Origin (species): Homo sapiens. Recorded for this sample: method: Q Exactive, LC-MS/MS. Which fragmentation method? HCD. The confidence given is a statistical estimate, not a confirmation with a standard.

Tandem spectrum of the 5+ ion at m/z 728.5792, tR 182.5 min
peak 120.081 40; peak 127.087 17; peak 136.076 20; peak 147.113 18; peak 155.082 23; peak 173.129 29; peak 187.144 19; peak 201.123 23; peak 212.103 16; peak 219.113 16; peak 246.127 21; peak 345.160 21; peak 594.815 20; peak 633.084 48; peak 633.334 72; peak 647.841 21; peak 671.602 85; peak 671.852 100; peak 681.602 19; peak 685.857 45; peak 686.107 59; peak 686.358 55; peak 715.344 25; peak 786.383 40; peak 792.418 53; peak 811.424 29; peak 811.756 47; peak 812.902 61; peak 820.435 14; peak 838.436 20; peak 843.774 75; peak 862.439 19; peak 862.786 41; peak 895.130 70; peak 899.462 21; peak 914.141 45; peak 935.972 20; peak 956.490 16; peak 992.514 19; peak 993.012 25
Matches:
* C[Carbamidomethyl]LALQEALGPGPGPTGDDDYSRAQLLEELRRLK, probable
Protein: Probable thioesterase PNKD (PNKD, Q8N490) | Location: 347-379 | Observed mass: 3637.860 Da | Stretches of unproven order: C1-A3, L4-E6, P14-L32
Peak annotations: y1 = 147.113, y20+++ = 792.418, y21+++ = 811.424, y22+++ = 843.774, y23+++ = 862.786, y24+++ = 895.130, y25+++ = 914.141, b3 = 345.160, b6 = 715.344, b7 = 786.383, b8 = 899.462, b9 = 956.490, a2 = 246.127, internal-GPG = 212.103, imm(Y) = 136.076, y21+++ iso1 = 811.756